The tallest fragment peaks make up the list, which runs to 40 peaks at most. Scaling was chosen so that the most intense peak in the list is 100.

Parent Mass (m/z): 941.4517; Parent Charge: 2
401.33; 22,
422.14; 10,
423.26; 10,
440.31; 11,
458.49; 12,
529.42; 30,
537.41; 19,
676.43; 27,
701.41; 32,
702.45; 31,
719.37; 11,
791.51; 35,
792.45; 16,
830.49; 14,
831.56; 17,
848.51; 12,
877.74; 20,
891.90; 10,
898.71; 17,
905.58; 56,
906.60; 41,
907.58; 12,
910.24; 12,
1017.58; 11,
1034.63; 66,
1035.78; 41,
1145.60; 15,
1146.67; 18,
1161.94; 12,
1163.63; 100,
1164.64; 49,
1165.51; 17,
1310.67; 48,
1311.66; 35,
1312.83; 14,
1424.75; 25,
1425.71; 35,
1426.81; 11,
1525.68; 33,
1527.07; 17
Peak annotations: {"401.33": "y3 +ILR", "529.42": "y4 +Q", "676.43": "y5 +F", "791.51": "y6 +D", "905.58": "y7 +N", "1034.63": "y8 +E", "1163.63": "y9 +E", "1310.67": "y10 +F", "1424.75": "y11 +N", "1525.68": "y12 +T", "719.37": "b6", "848.51": "b7 +E", "1017.58": "y8-17", "1145.60": "y9-18", "1146.67": "y9-17", "440.31": "b4-18", "701.41": "b6-18", "830.49": "b7-18", "792.45": "y6+i", "906.60": "y7+i", "1035.78": "y8+i", "1164.64": "y9+i", "1311.66": "y10+i"}
First choice: ENITNFEENDFQILR
Certainty: near certain
Mass error: -0.9 ppm
Bonds covered: 10 of 14
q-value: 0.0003
Observed mass: 1880.889 Da

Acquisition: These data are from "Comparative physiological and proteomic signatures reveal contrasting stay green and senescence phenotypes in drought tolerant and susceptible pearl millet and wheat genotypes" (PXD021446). The study covers Triticum aestivum and [Pennisetum] glaucum subsp. monodii. Experimental condition: extract: total protein, SDS-PAGE pre-fractionated, in-gel tryptic digest. Digestion of the proteins employed trypsin. Acquisition details: instrument LTQ Orbitrap Elite, fragmentation CID. Expect fragment mass errors of up to 0.5 m/z.